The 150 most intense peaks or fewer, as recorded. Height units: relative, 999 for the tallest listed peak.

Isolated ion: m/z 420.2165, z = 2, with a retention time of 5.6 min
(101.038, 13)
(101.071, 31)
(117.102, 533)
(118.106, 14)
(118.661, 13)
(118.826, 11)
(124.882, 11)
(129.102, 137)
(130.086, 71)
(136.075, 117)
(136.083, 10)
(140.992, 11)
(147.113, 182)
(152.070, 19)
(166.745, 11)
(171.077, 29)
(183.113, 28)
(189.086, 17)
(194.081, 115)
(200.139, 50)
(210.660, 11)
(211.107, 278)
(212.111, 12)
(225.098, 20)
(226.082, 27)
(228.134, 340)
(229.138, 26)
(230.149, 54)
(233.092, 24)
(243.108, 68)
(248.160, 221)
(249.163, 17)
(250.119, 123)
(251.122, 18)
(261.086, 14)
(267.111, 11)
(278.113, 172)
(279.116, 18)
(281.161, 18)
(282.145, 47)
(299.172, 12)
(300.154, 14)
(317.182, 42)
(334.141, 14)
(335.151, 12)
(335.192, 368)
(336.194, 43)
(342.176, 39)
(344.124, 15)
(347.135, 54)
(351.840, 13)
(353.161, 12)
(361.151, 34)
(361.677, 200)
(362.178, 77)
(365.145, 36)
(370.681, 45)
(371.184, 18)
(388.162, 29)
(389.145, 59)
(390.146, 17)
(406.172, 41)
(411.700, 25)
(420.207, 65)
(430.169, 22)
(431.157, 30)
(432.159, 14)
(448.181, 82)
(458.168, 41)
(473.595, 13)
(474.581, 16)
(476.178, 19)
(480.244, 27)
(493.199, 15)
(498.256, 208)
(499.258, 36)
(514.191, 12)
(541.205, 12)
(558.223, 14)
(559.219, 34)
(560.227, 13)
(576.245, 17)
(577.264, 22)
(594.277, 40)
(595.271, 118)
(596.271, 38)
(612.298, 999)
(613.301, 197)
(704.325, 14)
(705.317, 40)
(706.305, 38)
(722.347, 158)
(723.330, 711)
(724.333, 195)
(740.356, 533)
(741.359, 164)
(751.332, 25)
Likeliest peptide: VQNYSTK (99%)
Molecular formula: C36H58N10O13
Mass error: -0.0 ppm
Matched intensity: 78%
Cleavages seen: 6 of 6
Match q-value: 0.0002
Species: Marchantia polymorpha
Neutral mass: 838.418 Da
Assigned peaks:
101.071	imm Q
129.102	y_1-H2O
130.086	y_1-NH3
136.075	imm Y
147.113	y_1
171.077	int(ST-H2O)
189.086	int(ST)
200.139	a_2
211.107	b_2-NH3
212.111	b_2-NH3 iso1
228.134	b_2
229.138	b_2 iso1
230.149	y_2-H2O
243.108	int(QN)
248.160	y_2
249.163	y_2 iso1
250.119	int(NY-CO)
251.122	int(NY-CO) iso1
278.113	int(NY)
279.116	int(NY) iso1
317.182	y_3-H2O
335.192	y_3
336.194	y_3 iso1
342.176	b_3
347.135	int(NYS-H2O)
361.677	y_6-H2O++
362.178	y_6-H2O++ iso1
365.145	int(NYS)
370.681	y_6++
371.184	y_6++ iso1
406.172	int(QNY)
411.700	p-NH3++
480.244	y_4-H2O
498.256	y_4
499.258	y_4 iso1
595.271	y_5-NH3
596.271	y_5-NH3 iso1
612.298	y_5
613.301	y_5 iso1
722.347	y_6-H2O
723.330	y_6-NH3
724.333	y_6-NH3 iso1
740.356	y_6
741.359	y_6 iso1

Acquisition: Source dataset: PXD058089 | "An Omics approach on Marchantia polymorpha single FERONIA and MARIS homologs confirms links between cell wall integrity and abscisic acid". The sample derives from Marchantia polymorpha. The peptides result from digestion with trypsin. The measurements used Q Exactive Plus as the mass spectrometer and HCD for fragmentation.